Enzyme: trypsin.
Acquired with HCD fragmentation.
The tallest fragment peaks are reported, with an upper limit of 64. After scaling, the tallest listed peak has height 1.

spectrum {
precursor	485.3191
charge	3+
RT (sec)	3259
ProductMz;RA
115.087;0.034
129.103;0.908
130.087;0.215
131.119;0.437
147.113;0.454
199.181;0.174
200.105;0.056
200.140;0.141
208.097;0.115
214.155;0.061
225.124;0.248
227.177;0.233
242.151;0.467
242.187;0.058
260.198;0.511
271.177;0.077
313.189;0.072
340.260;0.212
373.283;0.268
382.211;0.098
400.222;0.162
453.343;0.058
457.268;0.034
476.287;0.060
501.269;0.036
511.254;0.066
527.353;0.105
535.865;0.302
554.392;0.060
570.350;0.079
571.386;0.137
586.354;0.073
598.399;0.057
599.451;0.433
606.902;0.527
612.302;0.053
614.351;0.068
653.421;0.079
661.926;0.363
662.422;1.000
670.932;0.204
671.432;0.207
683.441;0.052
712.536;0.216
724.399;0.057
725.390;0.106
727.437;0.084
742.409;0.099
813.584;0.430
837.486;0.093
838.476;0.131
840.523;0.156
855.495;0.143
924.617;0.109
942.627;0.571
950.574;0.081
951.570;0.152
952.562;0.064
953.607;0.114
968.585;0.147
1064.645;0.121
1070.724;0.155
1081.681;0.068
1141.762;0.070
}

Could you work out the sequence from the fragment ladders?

The neutral mass calculated from the precursor m/z 485.3191 and charge 3+ is 1452.935 Da.

The y ladder begins at 19.018 (water plus a proton) and is read from the C-terminus:
y1 147.113: +128.095 = K
y2 260.198: +113.085 = L/I
y3 373.283: +113.085 = L/I
y5 599.451: +226.168 = a mass that would fit L/I + L/I
y6 712.536: +113.085 = L/I
y7 813.584: +101.048 = T
y8 942.627: +129.043 = E
y9 1070.724: +128.097 = K
y10 1141.762: +71.038 = A
From the final y ion to the whole peptide (MH+): 312.18 = a gap, not read here

b series from the N-terminal end, starting value H+ (1.007):
b2 242.151: +241.144 = a gap consistent with L/I + Q
b3 313.189: +71.038 = A
b(n) 742.409: +429.220 = a gap, not read here
b(n) 855.495: +113.086 = L/I
b(n) 968.585: +113.090 = L/I

The complement of y 373.283 lies 113.08 from b 968.585: L/I

Putting the steps together: {241.144}AAKETLLLLLK. This is not a full sequence. Read L as L or I.

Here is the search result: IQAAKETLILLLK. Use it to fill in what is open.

IQ weighs 241.143, for the gap of 241.144.
Peptide mass: 1452.928 Da (calculated).

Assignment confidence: 0.99
Peak labels:
129.103,y1-H2O
130.087,y1-NH3
147.113,y1
199.181,int(LI-CO)
200.105,int(QA)
200.140,int(AK)
214.155,a2
225.124,b2-NH3
227.177,int(LI)
242.151,b2
242.187,y2-H2O
260.198,y2
271.177,int(AAK)
313.189,b3
340.260,int(LIL)
373.283,y3
400.222,int(AAKE)
453.343,int(LILL)
457.268,int(ETLI)
527.353,y9-NH3^2
535.865,y9^2
571.386,y10^2
599.451,y5
606.902,y11^2
661.926,y12-H2O^2
662.422,y12-NH3^2
670.932,y12^2
671.432,y12^2 iso1
712.536,y6
724.399,b7-H2O
725.390,b7-NH3
742.409,b7
813.584,y7
837.486,b8-H2O
838.476,b8-NH3
855.495,b8
924.617,y8-H2O
942.627,y8
950.574,b9-H2O
968.585,b9
1064.645,b10-NH3
1070.724,y9
1141.762,y10